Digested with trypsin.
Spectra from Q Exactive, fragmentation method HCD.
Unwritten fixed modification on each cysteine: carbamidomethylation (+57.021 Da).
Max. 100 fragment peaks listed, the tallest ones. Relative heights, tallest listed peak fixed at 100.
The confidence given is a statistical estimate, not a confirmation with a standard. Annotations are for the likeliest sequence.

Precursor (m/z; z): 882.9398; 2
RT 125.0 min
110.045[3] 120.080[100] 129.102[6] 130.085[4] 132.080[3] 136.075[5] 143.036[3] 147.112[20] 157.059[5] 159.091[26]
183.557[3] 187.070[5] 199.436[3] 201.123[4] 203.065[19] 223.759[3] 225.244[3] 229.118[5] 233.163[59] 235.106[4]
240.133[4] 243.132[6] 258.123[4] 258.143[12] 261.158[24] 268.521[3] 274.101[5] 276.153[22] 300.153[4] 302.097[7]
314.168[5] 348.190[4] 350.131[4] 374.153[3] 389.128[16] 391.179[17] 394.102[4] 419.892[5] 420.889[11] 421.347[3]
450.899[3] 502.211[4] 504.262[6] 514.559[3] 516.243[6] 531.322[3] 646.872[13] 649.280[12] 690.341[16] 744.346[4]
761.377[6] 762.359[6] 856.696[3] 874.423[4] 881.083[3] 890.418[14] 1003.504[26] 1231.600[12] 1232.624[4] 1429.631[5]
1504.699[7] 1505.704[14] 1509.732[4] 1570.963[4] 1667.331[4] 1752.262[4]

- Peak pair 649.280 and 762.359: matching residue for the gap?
  Gap: 113.079 | Match: leucine or isoleucine (L/I) | Residue mass: 113.084

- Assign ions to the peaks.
  147.112: y1 +K, 276.153: y2 +E, 391.179: y3 +D, 504.262: y4 +I, 690.341: y5 +W, 761.377: y6 +A, 890.418: y7 +E, 1003.504: y8 +I, 1231.600: y10 +DI, 1504.699: y13 +SDA, 261.158: b2 +LF, 348.190: b3 +S, 649.280: b6 +DAD, 762.359: b7 +I, 129.102: y1-H2O, 130.085: y1-NH3, 258.143: y2-H2O, 374.153: y3-NH3, 516.243: b5-H2O, 744.346: b7-H2O, 233.163: a2, 874.423: precursor-NH3++, 187.070: internal-DA, 201.123: internal-DI-CO, 203.065: internal-SD, 229.118: internal-DI, 235.106: internal-FS, 243.132: internal-IE, 258.123: internal-AW, 274.101: internal-SDA, 300.153: internal-ADI, 302.097: internal-DAD, 314.168: internal-IEA, 350.131: internal-FSD, 389.128: internal-SDAD, 120.080: imm. F, 159.091: imm. W

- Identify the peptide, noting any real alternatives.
  LFSDADIIEAWIDEK - 99%

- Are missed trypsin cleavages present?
  Missed cleavages: none.